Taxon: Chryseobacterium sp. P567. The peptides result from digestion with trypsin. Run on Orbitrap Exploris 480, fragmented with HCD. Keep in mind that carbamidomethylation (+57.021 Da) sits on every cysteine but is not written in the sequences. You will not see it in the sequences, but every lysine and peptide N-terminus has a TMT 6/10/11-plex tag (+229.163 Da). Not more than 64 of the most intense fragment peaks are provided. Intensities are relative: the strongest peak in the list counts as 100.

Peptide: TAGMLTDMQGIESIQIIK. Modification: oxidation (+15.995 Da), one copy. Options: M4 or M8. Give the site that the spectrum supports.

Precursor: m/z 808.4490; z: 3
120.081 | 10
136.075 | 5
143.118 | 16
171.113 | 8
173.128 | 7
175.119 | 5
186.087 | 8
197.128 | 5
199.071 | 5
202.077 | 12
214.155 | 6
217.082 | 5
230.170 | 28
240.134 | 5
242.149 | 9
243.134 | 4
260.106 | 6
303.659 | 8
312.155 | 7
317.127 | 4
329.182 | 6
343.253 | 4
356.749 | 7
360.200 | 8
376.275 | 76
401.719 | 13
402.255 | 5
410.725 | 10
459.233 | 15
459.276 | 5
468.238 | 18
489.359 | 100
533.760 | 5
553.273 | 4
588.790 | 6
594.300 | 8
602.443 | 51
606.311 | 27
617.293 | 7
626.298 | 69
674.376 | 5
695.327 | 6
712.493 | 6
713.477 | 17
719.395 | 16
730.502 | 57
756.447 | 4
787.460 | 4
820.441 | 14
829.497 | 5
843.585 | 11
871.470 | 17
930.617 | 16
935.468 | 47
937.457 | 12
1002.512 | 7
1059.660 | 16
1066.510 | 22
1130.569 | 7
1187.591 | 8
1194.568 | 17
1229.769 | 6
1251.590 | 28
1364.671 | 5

The observation of b4 at 606.311, b5 at 719.395 and b7 at 935.468 is consistent with M4 and inconsistent with M8. TAGM(ox)LTDMQGIESIQIIK, modified at M4.

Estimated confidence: near certain
What each peak is: 489.359 [y2], 376.275 [y1], 730.502 [y4], 602.443 [y3], 935.468 [b7], 230.170 [intact tag], 1251.590 [b10], 606.311 [b4], 1066.510 [b8], 871.470 [b7-CH4SO], 713.477 [y4-NH3], 1194.568 [b9], 143.118 [internal-GI-CO], 719.395 [b5], 1059.660 [y7], 930.617 [y6], 820.441 [b6], 843.585 [y5], 242.149 [internal-IQ], 171.113 [internal-GI], 186.087 [internal-QG], 1187.591 [b10-CH4SO], 1002.512 [b8-CH4SO], 1130.569 [b9-CH4SO], 260.106 [internal-MQ], 712.493 [y4-H2O], 329.182 [internal-SIQ], 1229.769 [y9], 214.155 [internal-IQ-CO], 459.276 [b3], 402.255 [b2], 199.071 [internal-TD-H2O], 217.082 [internal-TD], 1364.671 [b11], 243.134 [internal-IE], 317.127 [internal-MQG], 756.447 [b6-CH4SO]